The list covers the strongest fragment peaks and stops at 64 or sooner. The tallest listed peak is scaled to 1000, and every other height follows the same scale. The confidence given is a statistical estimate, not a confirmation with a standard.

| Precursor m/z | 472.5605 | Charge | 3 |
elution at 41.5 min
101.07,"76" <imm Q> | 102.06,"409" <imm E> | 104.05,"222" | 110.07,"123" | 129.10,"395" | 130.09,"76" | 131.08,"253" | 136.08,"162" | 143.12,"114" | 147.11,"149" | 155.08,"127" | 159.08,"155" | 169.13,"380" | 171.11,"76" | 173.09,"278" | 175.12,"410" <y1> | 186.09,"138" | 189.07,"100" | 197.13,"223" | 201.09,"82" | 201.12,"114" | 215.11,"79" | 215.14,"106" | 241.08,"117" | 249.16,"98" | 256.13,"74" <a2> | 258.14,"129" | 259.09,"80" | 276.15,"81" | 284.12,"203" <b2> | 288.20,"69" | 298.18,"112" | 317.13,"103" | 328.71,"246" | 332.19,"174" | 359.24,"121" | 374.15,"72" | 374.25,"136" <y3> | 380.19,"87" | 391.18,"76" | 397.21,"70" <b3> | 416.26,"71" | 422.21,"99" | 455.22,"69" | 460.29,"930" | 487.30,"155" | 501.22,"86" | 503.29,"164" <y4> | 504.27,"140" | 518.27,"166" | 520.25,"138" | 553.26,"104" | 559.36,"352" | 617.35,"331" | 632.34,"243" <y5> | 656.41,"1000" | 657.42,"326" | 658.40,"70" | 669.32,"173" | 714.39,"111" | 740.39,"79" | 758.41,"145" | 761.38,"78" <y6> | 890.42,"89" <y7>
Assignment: [+26.0157]-EQLEEEEEAKR
Match confidence: less likely, 35%
Neutral mass: 1414.660 Da

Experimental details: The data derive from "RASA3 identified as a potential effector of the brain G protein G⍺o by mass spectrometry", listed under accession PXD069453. The sample derives from Mus musculus. Sample conditions: material: whole brain lysate immunoprecipitate; treatment: anti-Gαo IP, GTPγS; dose: 100 µM nucleotide; extract: gel plug in-gel tryptic digest. Proteins were proteolysed with trypsin. Instrument = Q Exactive Plus.